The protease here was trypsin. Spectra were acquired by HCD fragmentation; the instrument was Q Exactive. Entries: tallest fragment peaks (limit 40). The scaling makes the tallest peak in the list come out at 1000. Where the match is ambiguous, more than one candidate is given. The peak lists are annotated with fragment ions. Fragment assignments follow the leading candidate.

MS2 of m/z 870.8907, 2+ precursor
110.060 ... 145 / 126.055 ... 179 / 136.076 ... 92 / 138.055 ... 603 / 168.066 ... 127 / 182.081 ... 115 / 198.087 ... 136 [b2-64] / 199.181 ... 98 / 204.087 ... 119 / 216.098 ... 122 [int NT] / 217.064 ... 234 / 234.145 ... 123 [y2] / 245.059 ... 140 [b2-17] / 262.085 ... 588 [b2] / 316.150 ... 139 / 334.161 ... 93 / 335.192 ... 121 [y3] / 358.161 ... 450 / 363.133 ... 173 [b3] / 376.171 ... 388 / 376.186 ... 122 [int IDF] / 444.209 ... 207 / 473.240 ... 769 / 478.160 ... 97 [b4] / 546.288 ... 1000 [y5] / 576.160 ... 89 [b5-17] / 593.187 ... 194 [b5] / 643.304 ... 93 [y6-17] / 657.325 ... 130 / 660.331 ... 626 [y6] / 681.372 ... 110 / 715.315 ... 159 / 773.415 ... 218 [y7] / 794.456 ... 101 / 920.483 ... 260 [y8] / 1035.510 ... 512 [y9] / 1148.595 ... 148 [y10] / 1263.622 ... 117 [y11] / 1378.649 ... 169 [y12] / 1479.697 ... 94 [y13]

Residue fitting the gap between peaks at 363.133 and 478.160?
The difference is 115.027, which corresponds to aspartate (D), residue mass 115.027.

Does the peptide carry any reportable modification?
Yes. Mods: oxidation on M1.

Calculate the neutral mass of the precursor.
A neutral mass of 1739.767 Da follows from (m/z − 1.00728) × 2.

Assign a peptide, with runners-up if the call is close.
  M[+15.9949]NTDDIDFINPNTSK [near certain, 99%]